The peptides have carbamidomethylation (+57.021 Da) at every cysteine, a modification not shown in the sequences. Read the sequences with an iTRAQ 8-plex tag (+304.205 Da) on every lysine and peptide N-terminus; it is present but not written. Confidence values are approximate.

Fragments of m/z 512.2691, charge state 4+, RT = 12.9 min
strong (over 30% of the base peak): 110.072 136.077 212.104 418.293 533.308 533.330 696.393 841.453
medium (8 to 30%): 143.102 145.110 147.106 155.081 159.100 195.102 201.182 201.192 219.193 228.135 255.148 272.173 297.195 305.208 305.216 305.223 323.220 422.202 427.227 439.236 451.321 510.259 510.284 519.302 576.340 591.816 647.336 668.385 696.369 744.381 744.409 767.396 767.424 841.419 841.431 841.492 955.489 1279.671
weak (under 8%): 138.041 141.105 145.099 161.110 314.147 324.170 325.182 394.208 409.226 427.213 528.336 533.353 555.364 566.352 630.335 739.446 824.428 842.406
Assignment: IDYAPGGLNPPHTHPR (99%)
Modified residues: only the fixed ones
Elemental formula: C85[13C]7H140N27[15N]O25
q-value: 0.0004
Stretches of unproven order: G6-L8, P15-R16
Peak annotations: {"immonium H": 110.072, "immonium Y": 136.077, "int. PG": 155.081, "int. NP": 212.104, "int. LN": 228.135, "y2-NH3": 255.148, "y2": 272.173, "intact tag": 305.216, "y5^2+": 324.170, "y3": 409.226, "b1": 418.293, "y12^3+": 427.227, "y4": 510.284, "b2": 533.330, "y11^2+": 591.816, "y5": 647.336, "a3": 668.385, "b3": 696.393, "y6": 744.381, "b4": 767.424, "y7-NH3": 824.428, "y7": 841.453, "y8": 955.489, "y12": 1279.671}

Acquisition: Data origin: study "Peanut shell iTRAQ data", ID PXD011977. Sample origin: Arachis hypogaea. Sample details: run type: fraction series; material: shell; extract: high-pH reversed-phase peptide fraction; itraq channels: mixed treatment conditions. Digestion enzyme: trypsin. Data were collected on TripleTOF 5600.